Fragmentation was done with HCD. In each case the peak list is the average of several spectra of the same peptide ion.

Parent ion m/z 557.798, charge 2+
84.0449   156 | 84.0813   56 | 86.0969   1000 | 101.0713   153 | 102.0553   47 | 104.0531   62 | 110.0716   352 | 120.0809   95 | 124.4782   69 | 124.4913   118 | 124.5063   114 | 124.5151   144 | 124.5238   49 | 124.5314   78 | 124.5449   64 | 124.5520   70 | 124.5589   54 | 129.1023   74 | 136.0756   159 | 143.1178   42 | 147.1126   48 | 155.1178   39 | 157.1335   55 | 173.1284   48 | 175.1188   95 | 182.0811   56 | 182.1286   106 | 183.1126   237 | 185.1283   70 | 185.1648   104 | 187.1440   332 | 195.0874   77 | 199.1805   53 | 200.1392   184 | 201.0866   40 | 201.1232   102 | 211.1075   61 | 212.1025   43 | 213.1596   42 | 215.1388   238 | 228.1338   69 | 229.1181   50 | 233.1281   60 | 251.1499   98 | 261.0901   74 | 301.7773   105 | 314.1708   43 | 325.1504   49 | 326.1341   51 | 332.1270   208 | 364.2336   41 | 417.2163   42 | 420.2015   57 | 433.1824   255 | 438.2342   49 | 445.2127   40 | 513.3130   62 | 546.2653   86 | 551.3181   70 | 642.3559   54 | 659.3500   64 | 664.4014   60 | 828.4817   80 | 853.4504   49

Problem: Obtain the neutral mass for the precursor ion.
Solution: 1113.581 Da, i.e. (m/z − 1.00728) × 2.

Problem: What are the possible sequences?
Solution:
- QVDLIIHGGY (near certain)

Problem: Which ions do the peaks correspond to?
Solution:
- y1, 182.08
- y4, 433.18
- y5, 546.27
- y6, 659.35
- b2, 228.13
- b2-NH3, 211.11
- b3-H2O, 325.15
- b3-NH3, 326.13
- b4-H2O, 438.23
- b5-H2O, 551.32
- b6-H2O, 664.40
- a1, 101.07
- a2, 200.14
- internal-IIH, 364.23
- immonium Q-NH3, 84.04
- immonium L/I, 86.10
- immonium H, 110.07
- immonium Y, 136.08

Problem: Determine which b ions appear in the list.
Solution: b2.

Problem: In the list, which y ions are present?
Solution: y1, y4, y5 and y6.

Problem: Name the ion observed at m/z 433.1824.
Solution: Peak at m/z 433.1824, assigned y4: the last 4 residues (HGGY), charge 1+.

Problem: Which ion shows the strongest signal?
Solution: The signal at m/z 86.0969 corresponds to immonium L/I, namely the immonium ion of leucine or isoleucine.